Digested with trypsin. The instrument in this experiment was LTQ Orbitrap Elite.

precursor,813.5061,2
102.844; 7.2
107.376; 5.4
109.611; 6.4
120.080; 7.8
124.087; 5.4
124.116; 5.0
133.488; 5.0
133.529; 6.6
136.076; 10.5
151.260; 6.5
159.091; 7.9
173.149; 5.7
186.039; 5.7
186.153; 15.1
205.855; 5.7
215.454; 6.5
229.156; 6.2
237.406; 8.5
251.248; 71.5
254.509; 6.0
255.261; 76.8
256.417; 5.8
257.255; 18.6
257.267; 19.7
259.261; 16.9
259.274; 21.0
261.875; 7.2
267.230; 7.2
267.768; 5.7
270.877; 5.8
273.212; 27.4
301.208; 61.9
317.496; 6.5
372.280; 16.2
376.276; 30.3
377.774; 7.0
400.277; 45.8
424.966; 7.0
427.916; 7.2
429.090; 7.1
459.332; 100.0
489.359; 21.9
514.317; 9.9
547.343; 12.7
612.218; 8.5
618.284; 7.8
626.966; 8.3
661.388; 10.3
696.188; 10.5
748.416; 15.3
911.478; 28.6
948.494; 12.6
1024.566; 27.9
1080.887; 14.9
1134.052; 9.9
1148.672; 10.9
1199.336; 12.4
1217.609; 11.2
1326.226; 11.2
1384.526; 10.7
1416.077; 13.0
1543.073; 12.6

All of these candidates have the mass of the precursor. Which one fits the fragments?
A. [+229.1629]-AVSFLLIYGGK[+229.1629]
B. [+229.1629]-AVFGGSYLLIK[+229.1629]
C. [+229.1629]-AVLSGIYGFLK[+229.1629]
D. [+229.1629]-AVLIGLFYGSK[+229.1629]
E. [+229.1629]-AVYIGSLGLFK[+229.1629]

[+229.1629]-AVFGGSYLLIK[+229.1629], listed as B. Counting the matched b and y ions gives 3 for A, 9 for B, 4 for C, 3 for D and 3 for E.

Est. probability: 99%
Ions assigned: imm. F 120.080, imm. Y 136.076, a1 273.212, b1 301.208, a2 372.280, y1 376.276, b2 400.277, y2 489.359, b3 547.343, b5 661.388, b6 748.416, b7 911.478, b8 1024.566